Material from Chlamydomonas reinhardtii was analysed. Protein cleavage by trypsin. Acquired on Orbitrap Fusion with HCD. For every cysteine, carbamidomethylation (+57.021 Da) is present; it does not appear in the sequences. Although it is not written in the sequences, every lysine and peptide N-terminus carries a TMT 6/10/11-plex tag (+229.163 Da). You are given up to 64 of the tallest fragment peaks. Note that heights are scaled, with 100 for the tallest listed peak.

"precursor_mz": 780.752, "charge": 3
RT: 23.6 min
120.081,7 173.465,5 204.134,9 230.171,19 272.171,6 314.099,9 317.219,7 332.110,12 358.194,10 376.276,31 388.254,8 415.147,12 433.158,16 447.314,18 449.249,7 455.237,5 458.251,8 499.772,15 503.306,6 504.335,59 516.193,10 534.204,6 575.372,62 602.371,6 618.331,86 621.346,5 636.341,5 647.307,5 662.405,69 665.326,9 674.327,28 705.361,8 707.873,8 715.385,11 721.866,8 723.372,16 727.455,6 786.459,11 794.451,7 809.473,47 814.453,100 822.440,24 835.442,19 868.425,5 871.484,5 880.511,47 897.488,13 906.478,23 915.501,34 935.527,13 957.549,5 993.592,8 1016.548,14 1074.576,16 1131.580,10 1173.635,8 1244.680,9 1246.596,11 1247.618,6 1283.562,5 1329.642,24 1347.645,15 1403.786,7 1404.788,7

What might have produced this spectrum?
#1 TTADPVTTDDTIAFSAGAK | 99%

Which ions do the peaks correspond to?
376.276 y1
447.314 y2
504.335 y3
575.372 y4
662.405 y5
809.473 y6
880.511 y7
993.592 y8
503.306 b3
618.331 b4
715.385 b5
814.453 b6
915.501 b7
1016.548 b8
1131.580 b9
1246.596 b10
1347.645 b11
897.488 b7-H2O
1329.642 b11-H2O
786.459 a6
314.099 internal TDD-H2O
332.110 internal TDD
433.158 internal TTDD
120.081 immonium F
230.171 tag ion

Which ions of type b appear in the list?
b3, b4, b5, b6, b7, b8, b9, b10 and b11.

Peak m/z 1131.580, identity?
Assignment for m/z 1131.580: b9, i.e. the first 9 residues (TTADPVTTD), charge 1+.

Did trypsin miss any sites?
None.